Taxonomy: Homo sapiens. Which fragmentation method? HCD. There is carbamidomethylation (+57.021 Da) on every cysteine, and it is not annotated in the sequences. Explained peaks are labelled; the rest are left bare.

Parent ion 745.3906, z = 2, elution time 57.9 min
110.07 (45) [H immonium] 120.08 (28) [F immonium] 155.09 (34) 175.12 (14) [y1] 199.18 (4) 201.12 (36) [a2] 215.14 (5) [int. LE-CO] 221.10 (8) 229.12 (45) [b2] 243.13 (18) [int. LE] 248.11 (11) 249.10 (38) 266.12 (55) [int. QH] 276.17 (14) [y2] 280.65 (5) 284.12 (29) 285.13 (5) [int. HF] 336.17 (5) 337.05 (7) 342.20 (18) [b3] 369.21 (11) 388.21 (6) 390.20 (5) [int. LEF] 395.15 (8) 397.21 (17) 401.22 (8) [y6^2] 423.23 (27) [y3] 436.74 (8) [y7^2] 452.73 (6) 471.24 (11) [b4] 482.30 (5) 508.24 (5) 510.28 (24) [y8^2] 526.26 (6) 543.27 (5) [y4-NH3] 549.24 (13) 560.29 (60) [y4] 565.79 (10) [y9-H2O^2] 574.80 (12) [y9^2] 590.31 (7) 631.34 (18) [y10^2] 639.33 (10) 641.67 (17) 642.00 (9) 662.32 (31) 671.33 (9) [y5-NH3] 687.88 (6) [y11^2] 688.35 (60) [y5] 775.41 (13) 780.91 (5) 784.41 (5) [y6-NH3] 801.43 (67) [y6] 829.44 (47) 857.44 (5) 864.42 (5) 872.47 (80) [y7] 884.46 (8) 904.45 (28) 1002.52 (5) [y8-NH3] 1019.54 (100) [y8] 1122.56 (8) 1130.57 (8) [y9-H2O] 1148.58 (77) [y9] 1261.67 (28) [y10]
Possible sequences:
1. DLLEFALQHFTR [very high]
Molecular formula: C69H104N18O19; Theoretical neutral mass: 1488.7725 Da; Precursor mass error: -3.9 ppm; Intensity explained: 69%; Cleavages seen: 11 of 11; From protein: cAMP-dependent protein kinase type II-beta regulatory subunit (PRKAR2B, P31323); Measured neutral mass: 1488.767 Da; Order taken from the database: none